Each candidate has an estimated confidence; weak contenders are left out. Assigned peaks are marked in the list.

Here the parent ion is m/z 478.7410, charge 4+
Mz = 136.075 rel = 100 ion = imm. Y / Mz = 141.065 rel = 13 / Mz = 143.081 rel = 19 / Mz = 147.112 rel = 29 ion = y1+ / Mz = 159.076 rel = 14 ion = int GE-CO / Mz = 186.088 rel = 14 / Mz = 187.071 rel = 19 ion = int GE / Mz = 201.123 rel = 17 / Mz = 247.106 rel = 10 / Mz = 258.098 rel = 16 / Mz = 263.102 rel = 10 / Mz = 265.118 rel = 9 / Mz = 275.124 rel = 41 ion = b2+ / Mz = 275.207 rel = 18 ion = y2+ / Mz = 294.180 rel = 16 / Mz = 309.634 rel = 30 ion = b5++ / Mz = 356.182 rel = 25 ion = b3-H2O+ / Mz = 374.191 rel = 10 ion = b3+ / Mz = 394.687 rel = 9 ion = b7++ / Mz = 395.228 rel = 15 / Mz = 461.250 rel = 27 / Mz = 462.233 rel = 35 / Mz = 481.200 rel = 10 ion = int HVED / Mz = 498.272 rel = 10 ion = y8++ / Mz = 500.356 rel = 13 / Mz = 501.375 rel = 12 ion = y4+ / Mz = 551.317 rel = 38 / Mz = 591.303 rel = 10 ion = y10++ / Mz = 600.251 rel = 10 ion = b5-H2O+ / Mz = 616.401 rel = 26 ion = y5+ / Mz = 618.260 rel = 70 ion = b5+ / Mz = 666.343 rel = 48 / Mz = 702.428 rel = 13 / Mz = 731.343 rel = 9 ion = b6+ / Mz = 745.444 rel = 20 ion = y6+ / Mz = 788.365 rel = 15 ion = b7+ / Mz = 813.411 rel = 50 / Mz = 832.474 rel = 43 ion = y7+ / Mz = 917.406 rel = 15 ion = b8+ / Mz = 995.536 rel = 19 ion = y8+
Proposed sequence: HHVEDLGEYSEDLLKK
Conf.: 99%
Also possible: -
Molecular formula: C84H130N22O29
Mass error: -1.3 ppm
Share of listed intensity explained: 61%
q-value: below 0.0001
Source protein: Methylenetetrahydrofolate dehydrogenase [NAD(+)] (MTD1, Q02046)
Position in protein: 226-241
Taxon: Saccharomyces cerevisiae
Neutral mass: 1910.935 Da
Order taken from the database: E4-D5

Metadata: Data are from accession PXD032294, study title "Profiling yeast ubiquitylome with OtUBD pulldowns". This sample is of Saccharomyces cerevisiae origin. Sample details: material: whole cell lysate, affinity pulldown eluate; medium: YPD; time: mid-exponential phase. Digest: trypsin. Analysis was carried out on Q Exactive.